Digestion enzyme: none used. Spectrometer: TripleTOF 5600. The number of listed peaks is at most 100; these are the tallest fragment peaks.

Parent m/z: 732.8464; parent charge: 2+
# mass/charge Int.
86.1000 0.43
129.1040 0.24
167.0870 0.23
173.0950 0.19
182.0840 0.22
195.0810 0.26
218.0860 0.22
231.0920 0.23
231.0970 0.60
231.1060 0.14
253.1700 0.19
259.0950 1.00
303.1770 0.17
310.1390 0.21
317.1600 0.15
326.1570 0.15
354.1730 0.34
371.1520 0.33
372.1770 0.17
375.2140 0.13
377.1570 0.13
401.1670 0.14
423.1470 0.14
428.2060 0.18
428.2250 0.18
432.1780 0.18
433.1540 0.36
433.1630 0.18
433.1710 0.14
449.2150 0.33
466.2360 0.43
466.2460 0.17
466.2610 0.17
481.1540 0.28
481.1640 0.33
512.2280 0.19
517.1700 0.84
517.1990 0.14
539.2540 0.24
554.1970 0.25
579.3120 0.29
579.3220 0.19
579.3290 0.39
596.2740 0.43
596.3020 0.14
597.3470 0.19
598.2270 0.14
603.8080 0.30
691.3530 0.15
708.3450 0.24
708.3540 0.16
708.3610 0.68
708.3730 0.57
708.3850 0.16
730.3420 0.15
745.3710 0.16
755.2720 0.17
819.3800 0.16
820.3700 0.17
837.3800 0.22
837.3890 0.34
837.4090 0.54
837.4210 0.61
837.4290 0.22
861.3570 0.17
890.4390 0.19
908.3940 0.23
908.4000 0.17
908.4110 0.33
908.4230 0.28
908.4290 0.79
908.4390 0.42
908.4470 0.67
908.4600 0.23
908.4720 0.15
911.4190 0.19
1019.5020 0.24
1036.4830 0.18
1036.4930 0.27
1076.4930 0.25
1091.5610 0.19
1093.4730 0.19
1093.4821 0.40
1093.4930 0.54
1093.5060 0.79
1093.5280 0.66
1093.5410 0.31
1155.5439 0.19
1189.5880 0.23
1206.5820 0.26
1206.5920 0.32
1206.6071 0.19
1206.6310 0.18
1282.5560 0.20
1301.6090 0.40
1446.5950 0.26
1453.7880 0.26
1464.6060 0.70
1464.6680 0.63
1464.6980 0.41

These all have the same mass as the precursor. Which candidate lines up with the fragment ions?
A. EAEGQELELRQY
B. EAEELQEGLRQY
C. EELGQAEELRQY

(C)
Series b and y, matched ions: 6 for A, 5 for B and 14 for C.

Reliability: 0.99
Peak assignments: 182.0840 = y1, 231.0970 = a2, 259.0950 = b2, 310.1390 = y2, 354.1730 = b3-H2O, 372.1770 = b3, 449.2150 = y3-NH3, 466.2360 = y3, 539.2540 = b5-H2O, 579.3220 = y4, 603.8080 = y10^2+, 691.3530 = y5-NH3, 708.3730 = y5, 820.3700 = y6-NH3, 837.4090 = y6, 890.4390 = y7-H2O, 908.4470 = y7, 1036.4930 = y8, 1076.4930 = y9-NH3, 1093.5280 = y9, 1155.5439 = b10, 1189.5880 = y10-NH3, 1206.6071 = y10, 1464.6980 = prec